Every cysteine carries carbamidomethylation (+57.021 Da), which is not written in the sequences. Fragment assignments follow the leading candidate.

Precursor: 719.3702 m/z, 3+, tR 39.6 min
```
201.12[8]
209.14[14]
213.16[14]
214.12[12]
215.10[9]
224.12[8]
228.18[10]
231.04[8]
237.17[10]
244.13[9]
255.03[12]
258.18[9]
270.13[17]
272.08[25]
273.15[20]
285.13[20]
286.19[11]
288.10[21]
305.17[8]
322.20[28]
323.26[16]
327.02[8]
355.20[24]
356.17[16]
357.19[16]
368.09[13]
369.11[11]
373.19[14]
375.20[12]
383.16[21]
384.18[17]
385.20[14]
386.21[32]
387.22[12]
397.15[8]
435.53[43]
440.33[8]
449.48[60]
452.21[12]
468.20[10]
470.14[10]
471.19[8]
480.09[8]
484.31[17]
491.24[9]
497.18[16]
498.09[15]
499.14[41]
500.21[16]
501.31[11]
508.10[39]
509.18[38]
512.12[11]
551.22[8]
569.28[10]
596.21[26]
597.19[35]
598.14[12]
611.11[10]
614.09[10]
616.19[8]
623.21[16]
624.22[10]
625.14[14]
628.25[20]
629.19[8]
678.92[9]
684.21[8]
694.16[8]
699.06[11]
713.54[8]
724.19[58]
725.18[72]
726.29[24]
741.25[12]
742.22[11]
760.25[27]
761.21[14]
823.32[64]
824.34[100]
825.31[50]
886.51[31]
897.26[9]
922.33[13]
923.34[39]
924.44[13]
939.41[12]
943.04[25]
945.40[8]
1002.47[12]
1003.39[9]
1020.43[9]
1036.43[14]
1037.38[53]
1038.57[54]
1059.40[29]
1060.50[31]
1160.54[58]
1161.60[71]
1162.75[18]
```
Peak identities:
1160.54  y(11)
499.14  y(4)
597.19  b(13)-H2O²⁺
386.21  b(4)
886.51  b(18)²⁺
1059.40  y(10)
760.25  b(8)
272.08  y(2)
943.04  b(19)²⁺
628.25  y(5)
500.21  y(4)+i
385.20  y(3)
761.21  b(8)+i
368.09  b(4)-H2O or y(3)-NH3
255.03  b(3)-H2O or y(2)-NH3
1002.47  y(9)
741.25  y(6)
387.22  b(4)+i
1003.39  y(9)+i
897.26  b(9)
945.40  y(8)
629.19  y(5)+i
713.54  p-H2O³⁺
Interpretation: SGKIDGMAHVTGGGFIENIPR (secure)
Chemical formula: C93H150N28O29S; Theoretical neutral mass: 2155.0844 Da; Error: +2.0 ppm; Share of listed intensity explained: 23%; Cleavages seen: 12 of 20; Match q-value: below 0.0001; Taxon: Bacillus subtilis; Observed mass: 2155.089 Da

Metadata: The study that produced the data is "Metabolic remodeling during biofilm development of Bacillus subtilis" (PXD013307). Taxonomy: Bacillus subtilis subsp. subtilis NCIB 3610 = ATCC 6051 = DSM 10. Sample details: strain: NCIB 3610; material: pellicle biofilm cells; time: 28 h. Digestion protease: trypsin. The fragmentation method was HCD. Low-resolution MS/MS; allow 0.5 m/z on fragment masses.